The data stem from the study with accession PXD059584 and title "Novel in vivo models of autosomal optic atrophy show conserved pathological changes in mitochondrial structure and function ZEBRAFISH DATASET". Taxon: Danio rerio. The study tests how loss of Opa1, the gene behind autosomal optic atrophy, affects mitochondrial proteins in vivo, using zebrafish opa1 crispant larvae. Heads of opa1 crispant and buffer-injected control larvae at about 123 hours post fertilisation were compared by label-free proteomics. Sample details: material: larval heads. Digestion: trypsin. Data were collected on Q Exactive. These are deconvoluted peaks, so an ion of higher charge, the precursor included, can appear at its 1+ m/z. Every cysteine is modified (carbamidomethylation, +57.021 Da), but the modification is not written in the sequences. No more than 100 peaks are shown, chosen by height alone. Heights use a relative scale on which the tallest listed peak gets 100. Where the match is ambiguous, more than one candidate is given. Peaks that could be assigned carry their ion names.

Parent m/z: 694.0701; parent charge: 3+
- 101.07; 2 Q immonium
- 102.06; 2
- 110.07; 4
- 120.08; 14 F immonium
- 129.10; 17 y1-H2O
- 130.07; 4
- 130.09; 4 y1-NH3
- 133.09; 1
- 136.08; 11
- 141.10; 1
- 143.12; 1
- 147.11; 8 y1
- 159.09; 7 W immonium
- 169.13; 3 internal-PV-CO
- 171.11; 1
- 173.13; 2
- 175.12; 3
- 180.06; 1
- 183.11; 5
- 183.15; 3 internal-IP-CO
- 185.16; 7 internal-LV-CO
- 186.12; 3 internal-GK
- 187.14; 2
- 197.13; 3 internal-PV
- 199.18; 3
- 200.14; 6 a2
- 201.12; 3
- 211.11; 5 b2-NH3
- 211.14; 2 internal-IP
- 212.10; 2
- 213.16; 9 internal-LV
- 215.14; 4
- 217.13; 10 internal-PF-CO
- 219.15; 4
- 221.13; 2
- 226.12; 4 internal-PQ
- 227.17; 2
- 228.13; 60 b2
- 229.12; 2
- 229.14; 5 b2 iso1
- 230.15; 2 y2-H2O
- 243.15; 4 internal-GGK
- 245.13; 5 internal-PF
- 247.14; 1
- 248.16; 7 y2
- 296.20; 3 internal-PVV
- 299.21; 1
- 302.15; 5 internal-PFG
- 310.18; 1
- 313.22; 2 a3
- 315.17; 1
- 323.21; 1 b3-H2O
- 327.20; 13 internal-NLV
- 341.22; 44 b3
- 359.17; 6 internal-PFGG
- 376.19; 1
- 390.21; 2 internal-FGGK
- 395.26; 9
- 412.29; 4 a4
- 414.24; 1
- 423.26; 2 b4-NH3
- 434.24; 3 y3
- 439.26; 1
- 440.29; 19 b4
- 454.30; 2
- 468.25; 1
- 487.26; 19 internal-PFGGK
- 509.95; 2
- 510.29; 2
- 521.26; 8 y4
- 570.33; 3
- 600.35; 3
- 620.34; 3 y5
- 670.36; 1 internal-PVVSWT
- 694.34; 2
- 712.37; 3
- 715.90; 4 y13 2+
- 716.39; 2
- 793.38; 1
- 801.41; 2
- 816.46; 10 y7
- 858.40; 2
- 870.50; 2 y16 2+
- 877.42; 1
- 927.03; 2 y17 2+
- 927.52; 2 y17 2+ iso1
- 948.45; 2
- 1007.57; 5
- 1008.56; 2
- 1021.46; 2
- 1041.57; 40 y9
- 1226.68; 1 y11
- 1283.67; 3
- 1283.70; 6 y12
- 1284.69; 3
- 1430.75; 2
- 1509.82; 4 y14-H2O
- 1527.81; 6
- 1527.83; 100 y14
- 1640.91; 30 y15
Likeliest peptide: INLVIPFGGKPQPVVSWTK
Reliability: 0.99
Close rivals: none
PTMs: none | Monoisotopic mass: 2079.1881 Da | Precursor mass error: +0.2 ppm | Bonds covered: 14 of 18 | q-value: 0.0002 | Stretches of unproven order: I1-N2, G9-K10, P11-Q12, P13-V14